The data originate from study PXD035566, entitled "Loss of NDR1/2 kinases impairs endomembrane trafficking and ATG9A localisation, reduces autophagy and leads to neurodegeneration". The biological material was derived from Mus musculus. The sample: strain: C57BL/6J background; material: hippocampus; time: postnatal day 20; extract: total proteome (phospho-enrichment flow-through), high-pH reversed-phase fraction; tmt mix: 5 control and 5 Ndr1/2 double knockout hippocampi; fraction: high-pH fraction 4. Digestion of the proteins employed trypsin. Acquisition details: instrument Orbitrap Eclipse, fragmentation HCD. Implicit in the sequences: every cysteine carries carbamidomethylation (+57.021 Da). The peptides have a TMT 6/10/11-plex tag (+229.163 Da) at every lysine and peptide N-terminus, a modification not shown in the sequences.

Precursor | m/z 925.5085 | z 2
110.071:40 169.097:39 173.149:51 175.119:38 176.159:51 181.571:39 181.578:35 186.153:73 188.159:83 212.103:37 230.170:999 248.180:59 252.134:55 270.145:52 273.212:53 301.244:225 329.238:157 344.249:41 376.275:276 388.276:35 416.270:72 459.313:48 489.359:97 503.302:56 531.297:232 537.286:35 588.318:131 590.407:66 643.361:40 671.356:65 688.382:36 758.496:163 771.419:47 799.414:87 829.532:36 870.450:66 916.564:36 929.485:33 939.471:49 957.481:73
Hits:
* VSDGM(+15.99)QASAPATLK [very high, 99%]
Molecular formula: C73[13C]8H138N18[15N]2O26S; Theoretical neutral mass: 1849.0021 Da; Mass error: +0.2 ppm; Intensity explained: 77%; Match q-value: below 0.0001; From protein: Chondroitin sulfate proteoglycan 4 (Cspg4, Q8VHY0); Residues: 643-656; Organism: Mus musculus; Residues whose order the peaks leave open: M5-A7, P10-A11
Marked peaks: whole tag = 230.170 | y1 = 376.275 | b3 = 531.297 | a1 = 301.244 | y5 = 758.496 | b1 = 329.238 | b4 = 588.318 | y2 = 489.359 | b6-CH4SO = 799.414 | b8-CH4SO = 957.481 | b2 = 416.270 | y3 = 590.407 | b7-CH4SO = 870.450 | b5-CH4SO = 671.356 | a3 = 503.302 | PAT-H2O internal = 252.134 | PAT internal = 270.145 | AP internal = 169.097 | y6 = 829.532 | y7 = 916.564 | a2 = 388.276